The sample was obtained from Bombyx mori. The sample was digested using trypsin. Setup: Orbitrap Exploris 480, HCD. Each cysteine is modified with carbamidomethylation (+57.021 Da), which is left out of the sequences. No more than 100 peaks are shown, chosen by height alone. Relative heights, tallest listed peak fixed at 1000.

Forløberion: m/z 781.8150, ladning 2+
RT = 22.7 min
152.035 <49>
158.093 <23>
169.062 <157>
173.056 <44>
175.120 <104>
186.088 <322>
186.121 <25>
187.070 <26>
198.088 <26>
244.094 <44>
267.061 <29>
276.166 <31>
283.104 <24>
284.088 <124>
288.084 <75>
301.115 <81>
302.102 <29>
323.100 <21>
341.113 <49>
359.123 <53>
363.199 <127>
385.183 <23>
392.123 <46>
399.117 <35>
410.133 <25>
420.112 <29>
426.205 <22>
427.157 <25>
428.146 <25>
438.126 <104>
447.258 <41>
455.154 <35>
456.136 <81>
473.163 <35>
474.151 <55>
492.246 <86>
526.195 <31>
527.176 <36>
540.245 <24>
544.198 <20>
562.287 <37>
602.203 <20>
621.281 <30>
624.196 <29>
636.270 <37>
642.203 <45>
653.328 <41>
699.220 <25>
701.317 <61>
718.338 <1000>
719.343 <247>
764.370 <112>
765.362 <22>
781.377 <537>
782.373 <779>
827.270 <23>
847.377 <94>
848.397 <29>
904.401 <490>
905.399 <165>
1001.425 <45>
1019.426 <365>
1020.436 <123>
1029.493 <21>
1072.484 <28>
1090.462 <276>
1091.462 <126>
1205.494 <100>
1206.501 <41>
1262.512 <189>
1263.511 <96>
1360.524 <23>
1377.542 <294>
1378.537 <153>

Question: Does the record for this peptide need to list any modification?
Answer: No, nothing to report.

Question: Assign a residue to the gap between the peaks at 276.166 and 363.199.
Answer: They sit 87.033 apart, and that matches serine (S) (residue mass 87.032).

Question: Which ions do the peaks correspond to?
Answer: 158.09 is a2, 169.06 is b2-NH3, 173.06 is internal DG, 175.12 is y1, 186.09 is b2, 187.07 is internal DA, 244.09 is internal QD, 276.17 is y2, 283.10 is b3-H2O, 284.09 is b3-NH3, 288.08 is internal DGD, 301.12 is b3, 341.11 is b4-NH3, 359.12 is internal DGDA, 363.20 is y3, 455.15 is b5-H2O, 456.14 is b5-NH3, 473.16 is b5, 492.25 is y4, 526.20 is b6-H2O, 527.18 is b6-NH3, 544.20 is b6, 621.28 is y5, 642.20 is b7-NH3, 699.22 is b8-NH3, 701.32 is y6-NH3, 718.34 is y6, 719.34 is y6 M+1, 827.27 is b9-H2O, 847.38 is y7, 904.40 is y8, 905.40 is y8 M+1, 1001.43 is y9-H2O, 1019.43 is y9, 1020.44 is y9 M+1, 1090.46 is y10, 1091.46 is y10 M+1, 1205.49 is y11, 1206.50 is y11 M+1, 1262.51 is y12, 1263.51 is y12 M+1, 1360.52 is y13-NH3, 1377.54 is y13, 1378.54 is y13 M+1

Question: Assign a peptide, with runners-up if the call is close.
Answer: GQDGDADGEPEESTR 0.99

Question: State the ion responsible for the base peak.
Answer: m/z 718.338 corresponds to y6, i.e. the last 6 residues (PEESTR), charge 1+.

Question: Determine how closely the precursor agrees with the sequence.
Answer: Error +1.7 ppm vs. calculated m/z 781.8137.

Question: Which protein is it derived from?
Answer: Acidic leucine-rich nuclear phosphoprotein 32 family member A (A0A8R2G6X4), residues 283 to 297; the same sequence is also encoded elsewhere (other genes: 1).